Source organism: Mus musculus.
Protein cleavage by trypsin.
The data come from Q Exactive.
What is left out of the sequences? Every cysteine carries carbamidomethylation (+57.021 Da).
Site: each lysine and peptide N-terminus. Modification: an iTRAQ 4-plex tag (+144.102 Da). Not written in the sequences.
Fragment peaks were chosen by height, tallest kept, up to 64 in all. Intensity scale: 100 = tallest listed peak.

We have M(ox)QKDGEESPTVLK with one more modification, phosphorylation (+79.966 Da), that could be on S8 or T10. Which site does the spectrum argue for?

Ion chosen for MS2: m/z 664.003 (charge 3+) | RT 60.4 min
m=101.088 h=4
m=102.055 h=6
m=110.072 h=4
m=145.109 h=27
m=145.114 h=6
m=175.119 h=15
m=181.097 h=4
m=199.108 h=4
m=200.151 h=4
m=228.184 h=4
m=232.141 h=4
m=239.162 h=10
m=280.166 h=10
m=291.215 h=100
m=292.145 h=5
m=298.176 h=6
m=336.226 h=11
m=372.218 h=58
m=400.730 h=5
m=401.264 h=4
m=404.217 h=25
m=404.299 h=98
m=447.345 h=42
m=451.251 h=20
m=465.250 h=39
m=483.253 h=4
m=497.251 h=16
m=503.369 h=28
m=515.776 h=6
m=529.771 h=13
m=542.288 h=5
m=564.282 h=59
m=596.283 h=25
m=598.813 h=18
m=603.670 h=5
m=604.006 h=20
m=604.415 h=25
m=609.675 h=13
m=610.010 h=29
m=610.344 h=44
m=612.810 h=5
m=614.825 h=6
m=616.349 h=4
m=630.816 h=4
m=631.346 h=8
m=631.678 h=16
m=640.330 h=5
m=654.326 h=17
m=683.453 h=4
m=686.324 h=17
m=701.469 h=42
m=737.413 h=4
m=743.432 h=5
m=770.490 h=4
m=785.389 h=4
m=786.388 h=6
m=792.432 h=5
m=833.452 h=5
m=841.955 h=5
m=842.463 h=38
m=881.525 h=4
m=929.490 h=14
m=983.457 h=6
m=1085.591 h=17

site: S8 | peptide: M(ox)QKDGEES(ph)PTVLK. What is seen for y4 at 604.415 and y5 at 701.469 fits S8 and does not fit T10.

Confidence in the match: 99%
Marked peaks: 102.055 -> Imm-E, 145.109 -> whole tag, 280.166 -> int(PTV-H2O), 291.215 -> y1, 292.145 -> b1, 298.176 -> int(PTV), 404.217 -> b4^2+, 404.299 -> y2, 497.251 -> b6^2+, 503.369 -> y3, 596.283 -> b8-H3PO4^2+, 604.415 -> y4, 631.346 -> parent-H3PO4^3+, 631.678 -> parent-H3PO4^3+ iso1, 683.453 -> y5-H2O, 701.469 -> y5, 743.432 -> b4-CH4SO, 770.490 -> y6-H3PO4, 929.490 -> b6-CH4SO, 1085.591 -> y9-H3PO4